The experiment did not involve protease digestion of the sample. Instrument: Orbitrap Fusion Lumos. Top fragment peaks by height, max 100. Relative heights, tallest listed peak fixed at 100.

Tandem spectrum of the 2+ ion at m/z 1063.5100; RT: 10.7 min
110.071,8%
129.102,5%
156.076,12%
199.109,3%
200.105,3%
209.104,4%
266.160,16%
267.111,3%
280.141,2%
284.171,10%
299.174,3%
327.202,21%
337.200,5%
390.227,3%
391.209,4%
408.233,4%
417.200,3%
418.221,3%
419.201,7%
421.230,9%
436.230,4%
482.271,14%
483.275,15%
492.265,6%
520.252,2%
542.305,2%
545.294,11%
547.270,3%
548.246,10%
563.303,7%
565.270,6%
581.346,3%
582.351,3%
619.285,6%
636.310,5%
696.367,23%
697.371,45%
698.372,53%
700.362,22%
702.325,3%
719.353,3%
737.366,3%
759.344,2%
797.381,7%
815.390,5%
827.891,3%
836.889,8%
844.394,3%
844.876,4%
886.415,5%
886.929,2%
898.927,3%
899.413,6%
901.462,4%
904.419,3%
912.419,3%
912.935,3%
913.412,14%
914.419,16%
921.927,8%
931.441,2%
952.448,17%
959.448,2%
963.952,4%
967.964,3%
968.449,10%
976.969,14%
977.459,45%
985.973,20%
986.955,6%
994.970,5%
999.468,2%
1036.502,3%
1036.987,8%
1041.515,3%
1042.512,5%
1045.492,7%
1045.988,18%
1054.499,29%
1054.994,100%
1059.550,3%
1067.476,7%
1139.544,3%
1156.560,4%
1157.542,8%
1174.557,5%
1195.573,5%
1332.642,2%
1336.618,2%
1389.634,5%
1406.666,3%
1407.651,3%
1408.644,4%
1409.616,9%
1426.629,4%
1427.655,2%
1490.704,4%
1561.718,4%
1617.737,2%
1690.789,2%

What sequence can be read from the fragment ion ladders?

Taking the precursor at m/z 1063.5100 with its charge of 2+, we get a neutral mass of 2125.005 Da.

y series, C-terminal residue first, counted from water plus a proton (19.018):
y1 156.076: +137.058 = H
y2 284.171: +128.095 = K
y3 421.230: +137.059 = H
y4 492.265: +71.035 = A
y5 563.303: +71.038 = A
y6 700.362: +137.059 = H
y7 815.390: +115.028 = D
y8 952.448: +137.058 = H
y9 1067.476: +115.028 = D
y10 1195.573: +128.097 = K
y11 1332.642: +137.069 = H
y13 1490.704: +158.062 = perhaps A + S, or G + T (order unknown)
y15 1690.789: +200.085 = perhaps A + E (order unknown)
Last y ion to MH+: 435.22 = a stretch that the mass alone does not identify

b ladder as read from the N-terminus, with a proton (1.007) as the base:
b2 200.105: +199.098 = perhaps A + Q (order unknown)
b3 299.174: +99.069 = V
b4 436.230: +137.056 = H
b5 565.270: +129.040 = E
b6 636.310: +71.040 = A
b7 737.366: +101.056 = T
b9 931.441: +194.075 = perhaps G + H (order unknown)
b10 1059.550: +128.109 = K
b11 1174.557: +115.007 = D
b13 1426.629: +252.072 = perhaps D + H (order unknown)

From b 737.366, y 1332.642 and the neutral mass: 57.01 = G

Putting the steps together: {199.098}VHEATGHKDHDHAAHKH. This is not a full sequence.

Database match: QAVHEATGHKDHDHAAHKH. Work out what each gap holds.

QA weighs 199.096, for the gap of 199.098.
Whole peptide: calculated 2124.995 Da, measured 2125.005.

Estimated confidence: very high
Interpreted peaks:
156.076	y1
284.171	y2
421.230	y3
492.265	y4
563.303	y5
700.362	y6
815.390	y7
952.448	y8
1067.476	y9
1195.573	y10
1332.642	y11
1389.634	y12
1490.704	y13
1561.718	y14
1690.789	y15
914.419	y16²⁺
963.952	y17²⁺
999.468	y18²⁺
200.105	b2
299.174	b3
436.230	b4
565.270	b5
636.310	b6
737.366	b7
931.441	b9
1059.550	b10
1174.557	b11
1426.629	b13
921.927	b17²⁺
985.973	b18²⁺
266.160	y2-H2O
797.381	y7-H2O
836.889	y15-H2O²⁺
418.221	b4-H2O
419.201	b4-NH3
547.270	b5-H2O
548.246	b5-NH3
619.285	b6-NH3
719.353	b7-H2O
913.412	b9-H2O
1041.515	b10-H2O
1042.512	b10-NH3
1156.560	b11-H2O
1157.542	b11-NH3
1408.644	b13-H2O
1409.616	b13-NH3
1617.737	b15-NH3
844.394	b16-H2O²⁺
844.876	b16-NH3²⁺
912.935	b17-H2O²⁺
976.969	b18-H2O²⁺
977.459	b18-NH3²⁺
408.233	a4
1054.499	precursor-H2O²⁺
1054.994	precursor-NH3²⁺
209.104	int. HA
267.111	int. HE
280.141	int. HAA
337.200	int. AHK
417.200	int. HAAH
110.071	H immonium